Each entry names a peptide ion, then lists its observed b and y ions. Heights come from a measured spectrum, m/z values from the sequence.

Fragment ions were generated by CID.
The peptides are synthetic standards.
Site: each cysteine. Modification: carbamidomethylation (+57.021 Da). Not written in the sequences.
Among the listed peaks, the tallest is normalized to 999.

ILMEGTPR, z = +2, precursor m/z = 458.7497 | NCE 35
175.119	344	y1
227.175	340	b2
272.172	999	y2
280.145	10	y5 2+
358.216	130	b3
373.219	347	y3
402.208	184	y7 2+
487.258	52	b4
544.280	33	b5
559.283	59	y5
645.328	305	b6
690.324	623	y6
742.380	202	b7
803.408	60	y7

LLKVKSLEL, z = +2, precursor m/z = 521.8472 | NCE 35
227.175	147	b2
261.145	56	y2
295.181	5	y5 2+
335.237	9	b6 2+
344.716	4	y6 2+
355.270	74	b3
374.229	13	y3
391.779	48	b7 2+
408.763	999	y7 2+
454.339	228	b4
456.300	393	b8 2+
461.261	46	y4
465.305	585	y8 2+
582.434	69	b5
589.356	277	y5
669.466	26	b6
688.424	539	y6
782.550	118	b7
816.519	632	y7
911.592	76	b8
929.603	36	y8

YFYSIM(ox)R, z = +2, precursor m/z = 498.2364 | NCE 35
175.119	8	y1
311.139	364	b2
322.154	37	y2
343.171	24	y5 2+
416.705	11	y6 2+
435.238	44	y3
474.202	82	b3
522.270	178	y4
561.234	19	b4
674.318	6	b5
685.334	999	y5
821.354	12	b6
832.402	37	y6

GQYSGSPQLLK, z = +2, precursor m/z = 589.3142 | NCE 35
186.087	245	b2
260.197	62	y2
299.700	1	y5 2+
343.216	1	y6 2+
349.151	292	b3
373.281	60	y3
415.243	1	y8 2+
436.183	199	b4
493.204	64	b5
496.774	337	y9 2+
501.340	10	y4
560.803	27	y10 2+
580.236	376	b6
598.392	304	y5
677.289	3	b7
685.424	174	y6
742.446	567	y7
805.348	32	b8
829.478	810	y8
918.432	67	b9
992.541	999	y9
1031.516	174	b10

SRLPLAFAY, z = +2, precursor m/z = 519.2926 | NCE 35
182.081	211	y1
244.140	12	b2
253.118	246	y2
284.184	1	b5 2+
357.224	33	b3
393.237	85	b7 2+
400.187	110	y3
428.756	999	b8 2+
454.277	5	b4
471.224	34	y4
567.361	60	b5
584.308	3	y5
638.398	164	b6
681.361	28	y6
785.467	445	b7
794.445	16	y7
856.504	370	b8

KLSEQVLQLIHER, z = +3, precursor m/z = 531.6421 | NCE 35
165.113	1	b3 2+
175.119	29	y1
221.114	36	y3 2+
242.186	45	b2
277.656	55	y4 2+
304.162	90	y2
329.218	19	b3
334.198	38	y5 2+
343.198	27	b6 2+
398.227	44	y6 2+
399.740	58	b7 2+
441.220	328	y3
454.769	140	y7 2+
458.261	34	b4
463.769	42	b8 2+
504.303	36	y8 2+
520.311	187	b9 2+
554.305	326	y4
568.333	49	y9 2+
576.853	4	b10 2+
586.320	55	b5
632.854	71	y10 2+
645.382	83	b11 2+
667.389	328	y5
676.370	769	y11 2+
685.388	251	b6
709.904	64	b12 2+
732.912	999	y12 2+
795.447	211	y6
798.472	113	b7
908.531	42	y7
926.531	116	b8
1007.600	11	y8
1039.615	80	b9
1135.658	1	y9
1152.699	23	b10

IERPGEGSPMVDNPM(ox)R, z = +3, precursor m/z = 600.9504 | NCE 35
175.119	20	y1
200.121	6	b3 2+
243.134	26	b2
248.648	3	b4 2+
267.129	6	y4 2+
277.158	9	b5 2+
322.154	3	y2
370.190	11	b7 2+
374.176	66	y6 2+
399.235	75	b3
413.706	156	b8 2+
419.207	182	y3
462.233	93	b9 2+
488.223	999	y8 2+
496.288	13	b4
527.753	250	b10 2+
531.739	34	y9 2+
533.250	199	y4
553.309	28	b5
560.250	34	y10 2+
577.287	405	b11 2+
624.771	2	y11 2+
634.801	146	b12 2+
648.277	321	y5
682.352	79	b6
691.822	190	b13 2+
701.808	100	y13 2+
739.373	22	b7
740.348	18	b14 2+
747.345	234	y6
779.859	33	y14 2+
813.866	63	b15 2+
826.405	493	b8
844.380	30	y15 2+
878.386	56	y7
923.458	8	b9
975.439	80	y8
1054.499	83	b10
1062.471	4	y9
1119.492	3	y10
1153.567	11	b11
1268.594	1	b12
1382.637	4	b13